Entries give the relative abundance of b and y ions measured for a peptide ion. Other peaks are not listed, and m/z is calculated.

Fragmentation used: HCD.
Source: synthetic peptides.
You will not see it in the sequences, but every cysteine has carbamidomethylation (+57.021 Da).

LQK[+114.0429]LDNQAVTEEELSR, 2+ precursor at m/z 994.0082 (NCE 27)
175.119 100 y1
242.150 190 b2
262.151 220 y2
375.235 160 y3
484.288 589 b3
504.278 150 y4
597.372 270 b4
633.320 210 y5
712.399 100 b5
762.363 160 y6
863.411 999 y7
873.437 480 y14(2+)
937.466 280 y15(2+)
954.500 120 b7
962.479 579 y8
1025.537 120 b8
1033.516 649 y9
1124.606 230 b9
1161.575 300 y10
1275.618 440 y11
1390.645 739 y12
1503.729 569 y13
1745.866 100 y14

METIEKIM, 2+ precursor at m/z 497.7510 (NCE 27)
150.058 330 y1
261.090 959 b2
263.142 90 y2
317.186 30 y5(2+)
362.138 220 b3
366.683 10 b6(2+)
367.709 50 y6(2+)
391.237 190 y3
423.225 50 b7(2+)
432.231 10 y7(2+)
475.222 30 b4
520.280 380 y4
604.265 80 b5
633.364 220 y5
732.360 90 b6
734.412 999 y6
845.444 300 b7
863.454 290 y7

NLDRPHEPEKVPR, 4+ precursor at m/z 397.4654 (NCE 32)
136.589 50 y2(2+)
175.119 220 y1
186.124 20 y3(2+)
228.134 20 b2
250.171 30 y4(2+)
272.172 999 y2
363.219 340 y6(2+)
367.191 20 b6(2+)
371.240 190 y3
415.567 50 y10(3+)
431.712 10 b7(2+)
453.909 140 y11(3+)
480.238 10 b8(2+)
491.604 60 y12(3+)
496.270 20 y8(2+)
499.335 200 y4
544.796 40 y9(2+)
628.378 100 y5
680.360 10 y11(2+)
725.430 210 y6
733.374 20 b6
854.473 10 y7
862.417 30 b7

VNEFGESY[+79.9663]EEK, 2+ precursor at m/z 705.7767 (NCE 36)
147.113 200 y1
214.119 899 b2
276.155 180 y2
343.161 410 b3
405.198 150 y3
648.228 240 y4
735.260 679 y5
864.302 90 y6
921.324 999 y7
1068.392 569 y8
1197.435 120 y9
1311.478 30 y10

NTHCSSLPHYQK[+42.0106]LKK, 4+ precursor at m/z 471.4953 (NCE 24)
147.113 50 y1
216.098 30 b2
344.129 40 b6(2+)
353.157 10 b3
361.882 230 y8(3+)
388.292 10 y3
425.263 50 y6(2+)
493.793 140 y7(2+)
510.941 90 y12(3+)
542.319 999 y8(2+)
556.628 260 y13(3+)
558.397 10 y4
579.623 110 b14(3+)
590.310 400 y14(3+)
598.861 60 y9(2+)
642.377 90 y10(2+)
685.893 30 y11(2+)
687.252 100 b6
748.341 10 b12(2+)
765.909 80 y12(2+)
800.336 10 b7
849.519 50 y6
986.578 10 y7

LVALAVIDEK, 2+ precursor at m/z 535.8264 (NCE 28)
147.113 10 y1
213.160 480 b2
276.155 50 y2
284.197 250 b3
391.182 60 y3
397.281 30 b4
468.318 40 b5
504.266 90 y4
567.386 20 b6
603.335 130 y5
674.372 330 y6
787.456 200 y7
858.493 999 y8
957.562 60 y9

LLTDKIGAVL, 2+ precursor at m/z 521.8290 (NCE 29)
132.102 170 y1
227.175 340 b2
231.170 80 y2
328.223 30 b3
406.747 10 b8(2+)
408.745 10 y8(2+)
456.282 80 b9(2+)
472.313 20 y5
571.345 30 b5
600.408 40 y6
684.429 30 b6
715.435 110 y7
741.451 10 b7
812.488 220 b8
816.483 999 y8
911.556 140 b9
929.567 110 y9

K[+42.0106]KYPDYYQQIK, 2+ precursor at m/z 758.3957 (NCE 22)
147.113 50 y1
260.197 60 y2
299.208 649 b2
388.255 20 y3
462.271 619 b3
516.314 20 y4
564.772 20 b8(2+)
609.295 20 y9(2+)
628.801 120 b9(2+)
673.343 100 y10(2+)
674.351 110 b5
679.377 40 y5
685.343 70 b10(2+)
837.414 40 b6
842.441 140 y6
957.468 20 y7
1000.477 10 b7
1054.520 999 y8
1128.536 40 b8
1217.584 779 y9
1256.595 60 b9
1369.679 80 b10

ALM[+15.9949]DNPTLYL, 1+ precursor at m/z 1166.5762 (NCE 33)
185.128 223 b2
332.164 470 b3
447.191 717 b4
561.234 999 b5
606.350 811 y5
658.286 176 b6
759.334 423 b7
872.418 270 b8
1035.482 71 b9